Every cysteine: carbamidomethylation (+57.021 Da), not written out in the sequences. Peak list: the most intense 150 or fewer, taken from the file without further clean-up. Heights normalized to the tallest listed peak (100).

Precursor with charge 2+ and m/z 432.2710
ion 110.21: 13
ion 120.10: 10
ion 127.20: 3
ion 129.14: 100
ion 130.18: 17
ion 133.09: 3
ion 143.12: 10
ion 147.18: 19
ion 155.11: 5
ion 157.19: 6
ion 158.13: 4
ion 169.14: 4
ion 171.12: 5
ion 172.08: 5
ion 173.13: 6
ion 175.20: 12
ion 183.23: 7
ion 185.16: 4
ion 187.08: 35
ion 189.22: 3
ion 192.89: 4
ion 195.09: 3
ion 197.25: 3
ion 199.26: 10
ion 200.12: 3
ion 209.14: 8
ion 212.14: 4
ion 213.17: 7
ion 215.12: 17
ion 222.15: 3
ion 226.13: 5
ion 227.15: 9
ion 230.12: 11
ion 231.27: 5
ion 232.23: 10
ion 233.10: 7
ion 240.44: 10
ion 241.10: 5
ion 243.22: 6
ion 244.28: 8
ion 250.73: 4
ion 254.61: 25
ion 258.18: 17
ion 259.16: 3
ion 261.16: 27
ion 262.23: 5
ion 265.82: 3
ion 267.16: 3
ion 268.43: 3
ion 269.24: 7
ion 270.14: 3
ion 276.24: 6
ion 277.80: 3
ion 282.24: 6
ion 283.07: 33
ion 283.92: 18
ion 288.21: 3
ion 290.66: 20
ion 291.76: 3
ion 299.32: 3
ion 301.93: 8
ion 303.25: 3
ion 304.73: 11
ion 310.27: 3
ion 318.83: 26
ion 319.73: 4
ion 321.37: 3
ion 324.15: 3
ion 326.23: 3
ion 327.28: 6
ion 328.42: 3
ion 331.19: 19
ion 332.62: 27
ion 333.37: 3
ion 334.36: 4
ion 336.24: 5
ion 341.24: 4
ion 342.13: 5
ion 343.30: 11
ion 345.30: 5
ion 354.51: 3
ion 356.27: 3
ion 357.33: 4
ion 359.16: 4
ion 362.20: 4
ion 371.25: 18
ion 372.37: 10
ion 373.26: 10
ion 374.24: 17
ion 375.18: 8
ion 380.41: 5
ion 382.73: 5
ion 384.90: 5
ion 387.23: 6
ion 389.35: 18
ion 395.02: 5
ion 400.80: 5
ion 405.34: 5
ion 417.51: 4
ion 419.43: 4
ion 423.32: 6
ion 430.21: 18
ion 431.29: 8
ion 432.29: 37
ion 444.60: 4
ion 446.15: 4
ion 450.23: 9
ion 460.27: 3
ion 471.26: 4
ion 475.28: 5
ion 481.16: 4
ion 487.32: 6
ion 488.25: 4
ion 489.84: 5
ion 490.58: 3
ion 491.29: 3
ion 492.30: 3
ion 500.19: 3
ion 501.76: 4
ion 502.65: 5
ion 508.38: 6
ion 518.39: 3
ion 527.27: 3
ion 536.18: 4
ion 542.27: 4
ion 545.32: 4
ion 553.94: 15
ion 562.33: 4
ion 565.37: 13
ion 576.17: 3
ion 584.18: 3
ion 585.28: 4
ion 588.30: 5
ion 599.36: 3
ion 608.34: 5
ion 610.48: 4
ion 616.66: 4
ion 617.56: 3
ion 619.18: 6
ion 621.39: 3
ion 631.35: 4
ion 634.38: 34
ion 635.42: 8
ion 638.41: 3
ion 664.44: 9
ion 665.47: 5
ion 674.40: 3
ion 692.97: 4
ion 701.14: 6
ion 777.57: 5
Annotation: F immonium = 120.10; y1-H2O = 129.14; y1 = 147.18; b2-H2O = 212.14; b2-NH3 = 213.17; b2 = 230.12; y2 = 261.16; y3 = 374.24; y4 = 487.32; y5 = 634.38; y5 13C = 635.42
Assignment: TKFLLNK 0.90
Monoisotopic mass: 862.5276 Da | Explained intensity: 20% | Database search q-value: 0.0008 | Source protein: DNA gyrase subunit A (gyrA, A0A1P8QMZ6) | Protein positions: 376-382

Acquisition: This sample is of Methylorubrum extorquens PA1 origin. Conditions of this sample: strain: PA1; material: bacterial cells. Digestion was done with trypsin. Instrument: Orbitrap Fusion (fragmentation by HCD). The fragment scans are low resolution (about ±0.5 m/z).